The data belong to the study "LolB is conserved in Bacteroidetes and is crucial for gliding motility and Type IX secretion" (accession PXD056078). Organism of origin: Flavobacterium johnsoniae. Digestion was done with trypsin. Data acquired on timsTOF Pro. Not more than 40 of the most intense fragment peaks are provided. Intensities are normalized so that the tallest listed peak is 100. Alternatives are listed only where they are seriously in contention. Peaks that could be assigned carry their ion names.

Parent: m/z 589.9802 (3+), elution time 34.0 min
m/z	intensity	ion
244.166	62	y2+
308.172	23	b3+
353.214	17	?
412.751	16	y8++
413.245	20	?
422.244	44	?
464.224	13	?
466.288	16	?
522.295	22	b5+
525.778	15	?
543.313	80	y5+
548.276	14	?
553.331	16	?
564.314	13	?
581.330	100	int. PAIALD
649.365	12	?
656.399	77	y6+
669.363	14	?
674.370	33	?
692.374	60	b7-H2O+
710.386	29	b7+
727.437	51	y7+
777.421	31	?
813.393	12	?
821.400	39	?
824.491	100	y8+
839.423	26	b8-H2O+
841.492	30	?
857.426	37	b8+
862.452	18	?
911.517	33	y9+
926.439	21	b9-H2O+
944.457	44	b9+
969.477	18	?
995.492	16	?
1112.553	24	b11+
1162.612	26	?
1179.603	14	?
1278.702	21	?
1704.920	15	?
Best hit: GIHLTSTM(ox)SPAIALDPK
Chance of being right: 99%
Mods: oxidation on M8; Elemental formula: C77H130N20O25S; Precursor mass error: -2.8 ppm; Share of listed intensity explained: 63%; Bonds covered: 9 of 16; From protein: Large ribosomal subunit protein uL1 (rplA, A5FIJ0); Observed mass: 1766.919 Da